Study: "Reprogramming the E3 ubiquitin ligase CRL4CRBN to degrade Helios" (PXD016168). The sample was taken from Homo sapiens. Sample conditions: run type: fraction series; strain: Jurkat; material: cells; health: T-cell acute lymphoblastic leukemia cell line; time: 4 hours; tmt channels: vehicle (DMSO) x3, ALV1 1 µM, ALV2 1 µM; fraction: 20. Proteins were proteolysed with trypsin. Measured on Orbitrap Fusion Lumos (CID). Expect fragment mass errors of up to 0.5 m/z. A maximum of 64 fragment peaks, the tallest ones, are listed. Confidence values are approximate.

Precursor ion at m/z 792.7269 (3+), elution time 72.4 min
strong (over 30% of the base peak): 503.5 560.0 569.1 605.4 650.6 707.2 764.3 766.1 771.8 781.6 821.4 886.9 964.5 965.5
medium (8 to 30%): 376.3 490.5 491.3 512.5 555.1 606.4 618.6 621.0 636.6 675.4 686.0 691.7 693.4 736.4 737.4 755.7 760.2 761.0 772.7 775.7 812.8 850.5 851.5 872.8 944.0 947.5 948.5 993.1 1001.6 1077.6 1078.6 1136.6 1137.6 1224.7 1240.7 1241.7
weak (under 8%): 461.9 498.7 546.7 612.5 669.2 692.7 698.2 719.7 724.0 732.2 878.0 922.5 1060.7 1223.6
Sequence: [+42.0106]-M[+15.9949]DIRPNHTIYINNMNDK[+229.1629] [almost certain]
Calculated mass: 2375.1565 Da; Precursor error: +1.0 ppm; Share of listed intensity explained: 57%; Cleavages seen: 11 of 16; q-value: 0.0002; Organism: Homo sapiens
Explained peaks: 650.6 -> b10^2+; 764.3 -> b12^2+; 605.4 -> y3; 707.2 -> b11^2+; 964.5 -> y6; 821.4 -> b13^2+; 503.5 -> b8-H2O^2+; 569.1 -> b9^2+; 560.0 -> b9-H2O^2+; 965.5 -> y6 isotope; 512.5 -> b8^2+; 850.5 -> y5; 736.4 -> y4; 691.7 -> y15^3+; 1240.7 -> y8; 376.3 -> y1; 606.4 -> y3 isotope; 851.5 -> y5 isotope; 491.3 -> y2; 1077.6 -> y7; 947.5 -> y6-NH3; 737.4 -> y4 isotope; 621.0 -> y8^2+; 1136.6 -> b9; 948.5 -> y6-NH3 isotope; 1223.6 -> y8-NH3; 1060.7 -> y7-NH3; 461.9 -> b7^2+; 922.5 -> b7